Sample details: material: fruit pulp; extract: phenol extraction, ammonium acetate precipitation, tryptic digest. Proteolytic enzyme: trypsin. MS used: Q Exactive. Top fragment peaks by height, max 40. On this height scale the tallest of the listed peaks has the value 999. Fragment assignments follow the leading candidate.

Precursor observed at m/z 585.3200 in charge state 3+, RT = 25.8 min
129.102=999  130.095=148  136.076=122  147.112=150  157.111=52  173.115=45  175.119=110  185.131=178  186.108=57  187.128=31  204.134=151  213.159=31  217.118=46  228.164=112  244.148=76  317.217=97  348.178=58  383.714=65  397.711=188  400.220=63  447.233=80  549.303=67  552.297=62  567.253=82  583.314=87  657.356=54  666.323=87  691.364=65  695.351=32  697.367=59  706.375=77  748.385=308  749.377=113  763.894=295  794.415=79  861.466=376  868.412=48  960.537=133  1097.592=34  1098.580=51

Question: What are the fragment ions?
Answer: 147.112 (y1), 204.134 (y2), 317.217 (y3), 691.364 (y7), 748.385 (y8), 861.466 (y9), 960.537 (y10), 1097.592 (y11), 549.303 (y11^2), 706.375 (y15^2), 763.894 (y16^2), 552.297 (y17^3), 400.220 (b4), 657.356 (b7), 794.415 (b8), 397.711 (b8^2), 129.102 (y1-H2O), 697.367 (y15-H2O^2), 213.159 (internal-VI)

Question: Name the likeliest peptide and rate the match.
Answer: VKDGASVHVIGSASELGK
Match probability: 0.99